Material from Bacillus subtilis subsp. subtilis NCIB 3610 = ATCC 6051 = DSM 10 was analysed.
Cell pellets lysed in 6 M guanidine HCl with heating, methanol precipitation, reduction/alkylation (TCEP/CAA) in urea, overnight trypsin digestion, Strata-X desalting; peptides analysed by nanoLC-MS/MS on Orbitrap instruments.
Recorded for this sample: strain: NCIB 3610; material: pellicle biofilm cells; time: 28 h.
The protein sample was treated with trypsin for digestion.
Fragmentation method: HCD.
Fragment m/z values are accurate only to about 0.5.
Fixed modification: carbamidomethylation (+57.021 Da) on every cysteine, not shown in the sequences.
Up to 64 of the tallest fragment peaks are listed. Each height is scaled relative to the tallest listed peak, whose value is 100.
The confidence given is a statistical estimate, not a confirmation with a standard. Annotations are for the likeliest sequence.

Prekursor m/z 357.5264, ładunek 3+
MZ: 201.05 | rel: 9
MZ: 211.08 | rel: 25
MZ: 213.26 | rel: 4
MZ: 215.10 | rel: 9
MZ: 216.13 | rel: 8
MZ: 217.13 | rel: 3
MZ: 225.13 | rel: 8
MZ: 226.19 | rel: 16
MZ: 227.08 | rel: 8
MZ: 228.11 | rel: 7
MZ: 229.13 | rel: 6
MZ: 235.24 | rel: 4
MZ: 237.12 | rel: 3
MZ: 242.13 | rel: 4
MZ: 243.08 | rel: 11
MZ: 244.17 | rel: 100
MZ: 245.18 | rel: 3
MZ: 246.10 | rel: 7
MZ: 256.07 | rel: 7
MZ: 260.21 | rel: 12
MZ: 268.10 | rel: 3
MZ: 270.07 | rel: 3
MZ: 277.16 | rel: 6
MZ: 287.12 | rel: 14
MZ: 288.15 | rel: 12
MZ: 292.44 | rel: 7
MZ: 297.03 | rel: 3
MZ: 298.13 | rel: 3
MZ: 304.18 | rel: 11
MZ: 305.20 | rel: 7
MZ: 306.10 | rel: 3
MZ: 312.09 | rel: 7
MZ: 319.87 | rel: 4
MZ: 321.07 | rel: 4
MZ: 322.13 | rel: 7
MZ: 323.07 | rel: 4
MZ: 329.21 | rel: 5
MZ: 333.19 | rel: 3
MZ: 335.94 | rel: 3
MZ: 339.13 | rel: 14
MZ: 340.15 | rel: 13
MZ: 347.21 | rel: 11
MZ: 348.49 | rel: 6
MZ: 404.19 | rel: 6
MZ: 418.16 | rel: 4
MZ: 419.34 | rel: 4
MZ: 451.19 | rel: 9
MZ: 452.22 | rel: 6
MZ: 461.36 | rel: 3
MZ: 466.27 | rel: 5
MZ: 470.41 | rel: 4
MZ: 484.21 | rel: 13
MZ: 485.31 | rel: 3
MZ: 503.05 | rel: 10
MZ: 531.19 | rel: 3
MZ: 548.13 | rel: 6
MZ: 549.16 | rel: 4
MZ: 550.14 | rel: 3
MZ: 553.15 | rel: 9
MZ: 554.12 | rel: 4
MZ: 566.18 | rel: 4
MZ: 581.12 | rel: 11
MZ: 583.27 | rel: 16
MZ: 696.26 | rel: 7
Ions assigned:
mz,ion
260.21,y_2+
347.21,y_3+
484.21,y_4+
583.27,y_5+
246.10,b_2+
244.17,b_4++
243.08,y_2-NH3+ or y_4++
485.31,y_4+ iso1
Matches: {"MNEIVHSLK": "99%"}
Error: -1.5 ppm | Cleavages seen: 5 of 8 | Species: Bacillus subtilis | Measured neutral mass: 1069.557 Da